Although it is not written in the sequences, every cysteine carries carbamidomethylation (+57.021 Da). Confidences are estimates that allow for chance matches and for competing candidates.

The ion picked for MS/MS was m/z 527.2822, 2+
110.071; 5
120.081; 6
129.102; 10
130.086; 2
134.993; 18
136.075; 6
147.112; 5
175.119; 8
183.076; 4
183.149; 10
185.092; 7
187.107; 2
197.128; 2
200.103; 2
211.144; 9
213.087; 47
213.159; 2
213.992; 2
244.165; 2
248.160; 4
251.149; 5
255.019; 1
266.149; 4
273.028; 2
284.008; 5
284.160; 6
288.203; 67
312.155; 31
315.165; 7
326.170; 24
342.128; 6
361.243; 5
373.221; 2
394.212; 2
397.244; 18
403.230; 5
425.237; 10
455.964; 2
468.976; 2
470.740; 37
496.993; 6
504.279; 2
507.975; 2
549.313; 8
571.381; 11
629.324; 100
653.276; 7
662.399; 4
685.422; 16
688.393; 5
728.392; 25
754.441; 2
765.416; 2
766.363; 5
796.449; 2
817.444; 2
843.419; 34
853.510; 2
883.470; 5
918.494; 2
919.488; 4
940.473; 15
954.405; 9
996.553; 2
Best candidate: LPDVPEDIR 0.99
Mods: none | Calculated mass: 1052.5502 Da | Error: -0.4 ppm | Explained intensity: 72% | Cleavages seen: 7 of 8 | Protein: Patatin-like phospholipase domain-containing protein 2 (PNPLA2, Q96AD5) | Taxon: Homo sapiens | Measured neutral mass: 1052.550 Da | Residues the ladder does not order: P5-E6
What each peak is:
m/z 175.119: y1
m/z 183.149: a2
m/z 185.092: int(PD-CO)
m/z 197.128: int(VP)
m/z 211.144: b2
m/z 213.087: int(PD)
m/z 288.203: y2
m/z 312.155: int(PDV)
m/z 315.165: y5(2+)
m/z 326.170: b3
m/z 342.128: int(PED)
m/z 397.244: a4
m/z 403.230: y3
m/z 425.237: b4
m/z 470.740: y8(2+)
m/z 504.279: b5-H2O
m/z 629.324: y5
m/z 653.276: int(PDVPED)
m/z 728.392: y6
m/z 766.363: b7
m/z 843.419: y7
m/z 940.473: y8

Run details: organism=Homo sapiens. Fragmentation was carried out by HCD.